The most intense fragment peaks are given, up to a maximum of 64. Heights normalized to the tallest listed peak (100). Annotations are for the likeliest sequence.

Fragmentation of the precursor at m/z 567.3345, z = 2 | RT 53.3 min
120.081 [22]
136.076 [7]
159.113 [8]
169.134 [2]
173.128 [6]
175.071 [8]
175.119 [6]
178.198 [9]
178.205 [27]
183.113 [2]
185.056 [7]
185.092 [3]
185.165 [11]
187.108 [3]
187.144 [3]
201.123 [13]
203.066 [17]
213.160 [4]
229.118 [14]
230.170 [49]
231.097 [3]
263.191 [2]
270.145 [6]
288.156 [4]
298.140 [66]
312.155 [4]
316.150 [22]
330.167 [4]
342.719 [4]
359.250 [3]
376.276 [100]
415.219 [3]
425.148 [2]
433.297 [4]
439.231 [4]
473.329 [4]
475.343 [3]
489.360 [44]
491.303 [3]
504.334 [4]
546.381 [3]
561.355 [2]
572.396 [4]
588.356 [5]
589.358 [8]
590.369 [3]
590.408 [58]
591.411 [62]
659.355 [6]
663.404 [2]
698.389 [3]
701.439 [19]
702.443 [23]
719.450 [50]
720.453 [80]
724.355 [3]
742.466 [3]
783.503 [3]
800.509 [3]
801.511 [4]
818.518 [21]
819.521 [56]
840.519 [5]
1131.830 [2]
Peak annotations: 376.276 -> y_1, 489.360 -> y_2, 590.408 -> y_3, 719.450 -> y_4, 818.518 -> y_5, 203.066 -> b_2, 316.150 -> b_3, 415.219 -> b_4, 359.250 -> y_1-NH3, 572.396 -> y_3-H2O, 701.439 -> y_4-H2O, 800.509 -> y_5-H2O, 185.056 -> b_2-H2O, 298.140 -> b_3-H2O, 175.071 -> a_2, 288.156 -> a_3, 173.128 -> internal SI-CO, 183.113 -> internal SI-H2O, 185.165 -> internal IV-CO, 201.123 -> internal SI, 213.160 -> internal IV, 229.118 -> internal VE, 231.097 -> internal ET, 312.155 -> internal VET-H2O, 330.167 -> internal VET, 230.170 -> intact tag
Assignment: DSIVETLK[TMT6plex]
ID confidence: 99%
Other possibilities: none in contention
Mods: a TMT 6/10/11-plex tag on K8
Error: +0.2 ppm
Matched intensity: 57%
Protein: ATP-dependent RNA helicase DHX29 (Dhx29, Q6PGC1)
Protein's organism: Mus musculus
Observed mass: 1132.654 Da
Residues the ladder does not order: D1-S2

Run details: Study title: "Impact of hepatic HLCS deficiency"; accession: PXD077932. Taxonomy: Mus musculus. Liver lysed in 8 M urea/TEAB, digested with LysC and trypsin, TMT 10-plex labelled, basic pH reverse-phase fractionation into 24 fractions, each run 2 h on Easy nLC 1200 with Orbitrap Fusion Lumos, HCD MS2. Sample details: run type: fraction series; material: liver; genotype: Hlcs floxed; time: 24 h fasted; tmt mix: eGFP-injected control and iCre-injected Hlcs liver knockout; fraction: 22. The proteins had been digested by trypsin. Mass spectrometer Orbitrap Fusion Lumos, fragmentation HCD.